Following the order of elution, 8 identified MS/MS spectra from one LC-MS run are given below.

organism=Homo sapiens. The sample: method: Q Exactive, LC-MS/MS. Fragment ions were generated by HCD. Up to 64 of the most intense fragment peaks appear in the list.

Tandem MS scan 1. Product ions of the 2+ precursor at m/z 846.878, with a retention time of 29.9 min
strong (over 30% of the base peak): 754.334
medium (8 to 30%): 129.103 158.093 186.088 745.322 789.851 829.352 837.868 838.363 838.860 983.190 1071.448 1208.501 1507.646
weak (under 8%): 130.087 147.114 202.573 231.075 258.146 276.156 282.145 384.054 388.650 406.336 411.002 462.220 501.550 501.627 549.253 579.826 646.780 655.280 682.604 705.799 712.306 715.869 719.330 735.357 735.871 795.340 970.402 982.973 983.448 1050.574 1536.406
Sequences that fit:
- NAPTTHTEEYSGEEK 0.99
Neutral mass: 1691.741 Da
Peak identities:
y1	147.114
y2	276.156
y4	462.220
y5	549.253
y6	712.306
y8	970.402
y9	1071.448
y10	1208.501
y11 2+	655.280
y12 2+	705.799
y13	1507.646
y13 2+	754.334
y14 2+	789.851
b2	186.088
y1-H2O	129.103
y1-NH3	130.087
y2-H2O	258.146
y13-H2O 2+	745.322
a2	158.093
precursor-H2O 2+	837.868
precursor-NH3 2+	838.363
precursor-NH3 2+ isotope	838.860

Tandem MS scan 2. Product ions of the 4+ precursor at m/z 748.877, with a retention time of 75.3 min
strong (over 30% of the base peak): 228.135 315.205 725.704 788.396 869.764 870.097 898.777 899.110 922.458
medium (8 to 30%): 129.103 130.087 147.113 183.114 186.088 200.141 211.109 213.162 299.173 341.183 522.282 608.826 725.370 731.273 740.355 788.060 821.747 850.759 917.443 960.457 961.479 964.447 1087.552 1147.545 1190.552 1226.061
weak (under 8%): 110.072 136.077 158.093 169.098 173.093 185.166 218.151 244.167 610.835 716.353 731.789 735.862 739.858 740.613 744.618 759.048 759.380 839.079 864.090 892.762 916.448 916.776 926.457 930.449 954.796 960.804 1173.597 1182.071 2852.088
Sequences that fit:
- LNASGSTSTPAPSRTASFSESRADEVAPAK 0.90
Neutral mass: 2991.479 Da
Peak identities:
y1	147.113
y2	218.151
y3	315.205
y10 2+	522.282
y21 2+	1087.552
y21 3+	725.370
y22 3+	759.048
y23 3+	788.060
y24 3+	821.747
y25 3+	850.759
y27 3+	898.777
y28 3+	922.458
b2	228.135
b3	299.173
b10	916.448
y1-H2O	129.103
y1-NH3	130.087
b2-NH3	211.109
a2	200.141
precursor-NH3 4+	744.618
NA-CO internal	158.093
PA internal	169.098
TA internal	173.093
NA internal	186.088
y21 3+ isotope	725.704
y22 3+ isotope	759.380
y23 3+ isotope	788.396
y27 3+ isotope	899.110

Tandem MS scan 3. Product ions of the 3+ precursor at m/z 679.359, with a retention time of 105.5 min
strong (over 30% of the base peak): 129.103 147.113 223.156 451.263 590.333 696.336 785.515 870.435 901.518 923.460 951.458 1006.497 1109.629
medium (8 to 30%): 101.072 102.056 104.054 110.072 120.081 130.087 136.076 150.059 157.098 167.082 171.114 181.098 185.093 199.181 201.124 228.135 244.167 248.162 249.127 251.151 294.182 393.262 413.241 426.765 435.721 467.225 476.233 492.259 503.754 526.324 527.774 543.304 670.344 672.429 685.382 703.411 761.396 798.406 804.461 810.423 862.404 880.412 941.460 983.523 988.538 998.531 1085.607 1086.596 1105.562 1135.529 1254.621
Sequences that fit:
- SRPPEEPSAPSPTLPAQFK 0.99
Neutral mass: 2035.055 Da
Peak identities:
y1	147.113
y2	294.182
y5	590.333
y6	703.411
y7	804.461
y8	901.518
y8 2+	451.263
y9	988.538
y10	1085.607
y10 2+	543.304
b6	696.336
b8	880.412
b9	951.458
b9 2+	476.233
b11	1135.529
y1-H2O	129.103
y1-NH3	130.087
b8-H2O	862.404
b9-H2O 2+	467.225
a9	923.460
imm Q	101.072
imm E	102.056
imm F	120.081

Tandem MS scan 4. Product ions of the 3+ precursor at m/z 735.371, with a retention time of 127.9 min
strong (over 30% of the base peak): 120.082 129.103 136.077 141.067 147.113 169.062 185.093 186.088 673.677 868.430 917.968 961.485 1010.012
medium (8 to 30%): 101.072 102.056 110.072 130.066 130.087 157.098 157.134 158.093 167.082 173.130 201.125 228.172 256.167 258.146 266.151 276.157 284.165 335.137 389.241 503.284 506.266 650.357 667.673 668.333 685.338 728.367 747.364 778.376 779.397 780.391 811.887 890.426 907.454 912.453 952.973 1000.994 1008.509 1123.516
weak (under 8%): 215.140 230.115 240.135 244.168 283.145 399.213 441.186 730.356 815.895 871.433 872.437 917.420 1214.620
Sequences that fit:
- ANPSVLERDVDTQEFNLEK 0.99
Neutral mass: 2203.091 Da
Peak identities:
y1	147.113
y2	276.157
y3	389.241
y4	503.284
y5	650.357
y6	779.397
y7	907.454
y8	1008.509
y12 2+	747.364
y13 2+	811.887
y14 2+	868.430
y15 2+	917.968
y16 2+	961.485
y17 2+	1010.012
y17 3+	673.677
b2	186.088
b3	283.145
y1-H2O	129.103
y1-NH3	130.087
y2-H2O	258.146
y7-NH3	890.426
y16-NH3 2+	952.973
y17-H2O 2+	1000.994
b2-NH3	169.062
a2	158.093
PS-CO internal	157.098
PS-H2O internal	167.082
PS internal	185.093
TQ internal	230.115
imm Q	101.072
imm E	102.056
imm F	120.082

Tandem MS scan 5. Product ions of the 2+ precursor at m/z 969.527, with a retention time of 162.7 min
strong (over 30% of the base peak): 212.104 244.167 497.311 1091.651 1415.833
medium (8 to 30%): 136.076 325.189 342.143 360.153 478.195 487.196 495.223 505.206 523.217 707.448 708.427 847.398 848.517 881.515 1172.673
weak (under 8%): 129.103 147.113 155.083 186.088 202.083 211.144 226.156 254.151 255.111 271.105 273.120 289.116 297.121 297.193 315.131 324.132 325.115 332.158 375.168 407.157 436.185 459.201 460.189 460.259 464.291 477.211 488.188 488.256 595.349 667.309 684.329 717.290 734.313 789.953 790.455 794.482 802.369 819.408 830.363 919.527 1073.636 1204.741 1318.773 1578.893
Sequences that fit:
- SSGGAYPNIPLSSPLPGVPK 0.99
Neutral mass: 1937.039 Da
Peak identities:
y1	147.113
y2	244.167
y5	497.311
y7	707.448
y8	794.482
y9	881.515
y11	1091.651
y12	1204.741
y13	1318.773
y14	1415.833
y15	1578.893
y15 2+	789.953
b4	289.116
b5	360.153
b6	523.217
b8	734.313
b9	847.398
y1-H2O	129.103
y2-H2O	226.156
y11-H2O	1073.636
b4-H2O	271.105
b5-H2O	342.143
b6-H2O	505.206
b8-NH3	717.290
a5	332.158
a6	495.223
a9	819.408
PG internal	155.083
GGA internal	186.088
SGG internal	202.083
IP internal	211.144
PN internal	212.104
PGV internal	254.151
SGGA internal	273.120
PNI internal	325.189
YPN internal	375.168
PLPGV internal	464.291
YPNI internal	488.256
PLSSPL internal	595.349
imm Y	136.076
y15 2+ isotope	790.455

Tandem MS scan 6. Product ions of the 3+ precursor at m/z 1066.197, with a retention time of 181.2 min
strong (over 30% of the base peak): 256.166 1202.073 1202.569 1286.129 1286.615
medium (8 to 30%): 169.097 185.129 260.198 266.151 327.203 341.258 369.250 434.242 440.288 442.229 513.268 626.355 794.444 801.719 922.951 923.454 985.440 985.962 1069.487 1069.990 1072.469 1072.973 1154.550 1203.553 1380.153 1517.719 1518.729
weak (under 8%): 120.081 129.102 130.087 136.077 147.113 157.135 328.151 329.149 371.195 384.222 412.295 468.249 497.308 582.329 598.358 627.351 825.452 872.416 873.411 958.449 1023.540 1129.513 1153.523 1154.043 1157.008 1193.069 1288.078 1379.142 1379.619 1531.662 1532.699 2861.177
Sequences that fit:
- ALALAGEPAPPAPAPPEDHPDEEMGFTIDIK 0.90
Neutral mass: 3195.569 Da
Peak identities:
y1	147.113
y2	260.198
y17 2+	985.440
y19 2+	1069.487
y21 2+	1153.523
y22 2+	1202.073
y24 2+	1286.129
y26 2+	1379.142
b2	185.129
b3	256.166
b4	369.250
b5	440.288
b6	497.308
b7	626.355
b9	794.444
b24 2+	1202.569
y1-H2O	129.102
y1-NH3	130.087
y22-H2O 2+	1193.069
a2	157.135
a4	341.258
a5	412.295
a7	598.358
PA internal	169.097
PAP internal	266.151
LAGE internal	371.195
PAPPA internal	434.242
imm F	120.081
y19 2+ isotope	1069.990

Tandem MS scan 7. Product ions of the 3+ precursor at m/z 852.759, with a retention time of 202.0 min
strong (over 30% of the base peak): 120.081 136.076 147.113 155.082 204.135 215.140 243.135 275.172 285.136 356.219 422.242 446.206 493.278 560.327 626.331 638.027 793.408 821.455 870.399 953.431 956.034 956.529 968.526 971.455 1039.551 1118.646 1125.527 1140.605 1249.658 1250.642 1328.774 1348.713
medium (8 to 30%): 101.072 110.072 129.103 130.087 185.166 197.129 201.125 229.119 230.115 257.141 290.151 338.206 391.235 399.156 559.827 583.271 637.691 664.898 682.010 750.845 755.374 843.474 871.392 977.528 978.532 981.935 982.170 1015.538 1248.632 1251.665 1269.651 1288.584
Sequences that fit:
- HFIDIEDTPGYQTAFSQLAFAGK 0.99
Neutral mass: 2555.255 Da
Peak identities:
y1	147.113
y2	204.135
y3	275.172
y4	422.242
y5	493.278
y8	821.455
y9	968.526
y10	1039.551
y11	1140.605
y15 2+	793.408
b2	285.136
b5	626.331
b6	755.374
b7	870.399
b8	971.455
b10	1125.527
b11	1288.584
y1-H2O	129.103
y1-NH3	130.087
y12-H2O	1250.642
b8-H2O	953.431
b13-NH3 2+	750.845
a2	257.141
PG internal	155.082
ID-CO internal	201.125
IE-CO internal	215.140
ID internal	229.119
QT internal	230.115
IE internal	243.135
AFA internal	290.151
PGYQ internal	446.206
imm Q	101.072
imm H	110.072
imm F	120.081
imm Y	136.076

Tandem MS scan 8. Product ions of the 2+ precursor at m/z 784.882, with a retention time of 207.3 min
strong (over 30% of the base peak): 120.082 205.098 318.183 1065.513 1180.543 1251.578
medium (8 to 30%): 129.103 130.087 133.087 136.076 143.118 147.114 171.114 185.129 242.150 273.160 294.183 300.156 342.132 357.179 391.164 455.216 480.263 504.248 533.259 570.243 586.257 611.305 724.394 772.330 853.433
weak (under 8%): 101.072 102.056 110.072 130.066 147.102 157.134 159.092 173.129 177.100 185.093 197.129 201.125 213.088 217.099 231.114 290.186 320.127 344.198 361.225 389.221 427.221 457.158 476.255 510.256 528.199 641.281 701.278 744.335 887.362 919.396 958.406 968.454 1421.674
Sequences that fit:
- FGIADPDEIMWFK 0.99
Neutral mass: 1567.749 Da
Peak identities:
y1	147.114
y2	294.183
y3	480.263
y4	611.305
y5	724.394
y6	853.433
y6 2+	427.221
y7	968.454
y8	1065.513
y8 2+	533.259
y9	1180.543
y10	1251.578
y12	1421.674
b2	205.098
b3	318.183
b4	389.221
b5	504.248
y1-H2O	129.103
y1-NH3	130.087
a2	177.100
a3	290.186
a4	361.225
a5	476.255
GI-CO internal	143.118
IA-CO internal	157.134
GI internal	171.114
DP-CO internal	185.093
IA internal	185.129
DP internal	213.088
GIA internal	242.150
IAD internal	300.156
PDE internal	342.132
GIAD internal	357.179
PDEI internal	455.216
DPDE internal	457.158
PDEIM internal	586.257
imm E	102.056
imm F	120.082
imm W	159.092